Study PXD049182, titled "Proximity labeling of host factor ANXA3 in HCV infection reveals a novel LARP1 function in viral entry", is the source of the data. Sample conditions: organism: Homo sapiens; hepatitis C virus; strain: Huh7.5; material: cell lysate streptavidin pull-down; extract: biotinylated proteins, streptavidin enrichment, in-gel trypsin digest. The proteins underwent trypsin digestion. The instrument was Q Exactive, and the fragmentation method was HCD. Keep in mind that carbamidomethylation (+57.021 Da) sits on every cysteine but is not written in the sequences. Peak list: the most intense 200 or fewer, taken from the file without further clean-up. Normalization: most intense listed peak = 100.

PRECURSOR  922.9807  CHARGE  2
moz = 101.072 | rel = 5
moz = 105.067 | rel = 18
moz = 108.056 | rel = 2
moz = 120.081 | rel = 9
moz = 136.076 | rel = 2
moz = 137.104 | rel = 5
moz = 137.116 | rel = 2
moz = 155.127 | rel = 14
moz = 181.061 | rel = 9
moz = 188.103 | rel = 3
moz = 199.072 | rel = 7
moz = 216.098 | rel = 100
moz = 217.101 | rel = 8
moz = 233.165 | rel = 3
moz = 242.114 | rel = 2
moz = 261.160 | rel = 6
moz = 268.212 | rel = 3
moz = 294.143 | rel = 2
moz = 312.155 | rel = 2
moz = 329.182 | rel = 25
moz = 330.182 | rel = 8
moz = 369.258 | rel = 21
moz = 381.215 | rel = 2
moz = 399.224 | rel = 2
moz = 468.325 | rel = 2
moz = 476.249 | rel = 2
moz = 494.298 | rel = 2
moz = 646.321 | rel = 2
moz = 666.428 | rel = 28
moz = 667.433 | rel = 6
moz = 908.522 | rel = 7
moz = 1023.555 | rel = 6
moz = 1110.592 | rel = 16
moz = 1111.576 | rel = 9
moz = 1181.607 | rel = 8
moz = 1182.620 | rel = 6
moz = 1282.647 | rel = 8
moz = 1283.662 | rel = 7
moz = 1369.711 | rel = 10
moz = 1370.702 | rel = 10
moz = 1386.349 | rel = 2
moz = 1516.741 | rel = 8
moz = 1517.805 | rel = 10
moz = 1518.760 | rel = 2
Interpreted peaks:
| m/z | ion |
|---|---|
| 216.098 | b2 |
| 666.428 | y6 |
| 329.182 | b3 |
| 369.258 | y3 |
| 1110.592 | y10 |
| 155.127 | y1 |
| 1369.711 | y13 |
| 120.081 | imm F |
| 1282.647 | y12 |
| 1181.607 | y11 |
| 330.182 | b3 13C |
| 217.101 | b2 13C |
| 908.522 | y8 |
| 199.072 | b2-NH3 |
| 1182.620 | y11 13C |
| 667.433 | y6 13C |
| 261.160 | internal IF |
| 1023.555 | y9 |
| 101.072 | imm Q |
| 233.165 | internal IF-CO |
| 268.212 | y2 |
| 188.103 | a2 |
| 137.116 | y1-H2O |
| 476.249 | b4 |
| 399.224 | internal PTVT |
| 468.325 | y4 |
| 646.321 | b6-H2O |
| 312.155 | b3-NH3 |
Peptide: SQIFSTASDNQPTVTIK[Label:13C(6)15N(2)]
Certainty: 99%
Modifications: a heavy SILAC label on K17; Calculated monoisotopic mass: 1843.9407 Da; Intensity explained: 78%; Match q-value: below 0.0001; Protein: Endoplasmic reticulum chaperone BiP (HSPA5, P11021); Location: 448-464; Precursor neutral mass: 1843.947 Da; Stretches of unproven order: S1-Q2, N10-Q11, P12-T13